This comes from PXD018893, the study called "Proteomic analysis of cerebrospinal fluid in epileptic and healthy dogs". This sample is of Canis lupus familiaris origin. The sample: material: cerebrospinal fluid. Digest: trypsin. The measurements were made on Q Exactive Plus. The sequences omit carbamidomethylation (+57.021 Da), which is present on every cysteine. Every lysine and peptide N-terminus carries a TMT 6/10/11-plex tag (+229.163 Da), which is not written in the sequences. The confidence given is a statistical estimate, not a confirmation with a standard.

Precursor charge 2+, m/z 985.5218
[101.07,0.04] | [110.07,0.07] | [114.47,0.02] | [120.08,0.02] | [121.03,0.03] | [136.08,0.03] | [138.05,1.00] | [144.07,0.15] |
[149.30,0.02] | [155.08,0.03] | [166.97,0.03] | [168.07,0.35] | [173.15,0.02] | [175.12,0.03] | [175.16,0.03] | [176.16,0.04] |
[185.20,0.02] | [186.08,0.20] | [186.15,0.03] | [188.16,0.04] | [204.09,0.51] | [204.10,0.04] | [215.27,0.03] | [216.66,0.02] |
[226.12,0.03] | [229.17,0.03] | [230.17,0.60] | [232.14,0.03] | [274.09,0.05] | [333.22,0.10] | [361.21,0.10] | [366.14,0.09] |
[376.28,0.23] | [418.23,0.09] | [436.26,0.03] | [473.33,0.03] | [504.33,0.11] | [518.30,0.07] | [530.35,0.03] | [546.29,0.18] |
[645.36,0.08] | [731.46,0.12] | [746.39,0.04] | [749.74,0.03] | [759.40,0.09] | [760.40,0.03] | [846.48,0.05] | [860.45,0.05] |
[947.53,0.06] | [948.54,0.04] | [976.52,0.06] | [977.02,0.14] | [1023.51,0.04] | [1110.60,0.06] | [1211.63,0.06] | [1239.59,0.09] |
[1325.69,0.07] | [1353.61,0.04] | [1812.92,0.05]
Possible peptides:
* MGQVNTYTDNLQK | secure, 99%
Monoisotopic mass: 1969.0345 Da
Precursor error: -2.7 ppm
Matched intensity: 43%
Bonds covered: 11 of 12
Protein: Apolipoprotein A-IV (APOA4, A0A8P0SHW2)
Organism: Canis lupus
Measured neutral mass: 1969.029 Da
Fragment ions: 376.28 = y1, 504.33 = y2, 731.46 = y4, 846.48 = y5, 947.53 = y6, 1110.60 = y7, 1211.63 = y8, 1325.69 = y9, 361.21 = b1, 418.23 = b2, 546.29 = b3, 645.36 = b4, 759.40 = b5, 860.45 = b6, 1023.51 = b7, 1239.59 = b9, 333.22 = a1, 518.30 = a3, 976.52 = p-H2O^2+, 977.02 = p-NH3^2+, 101.07 = imm Q, 136.08 = imm Y, 230.17 = whole tag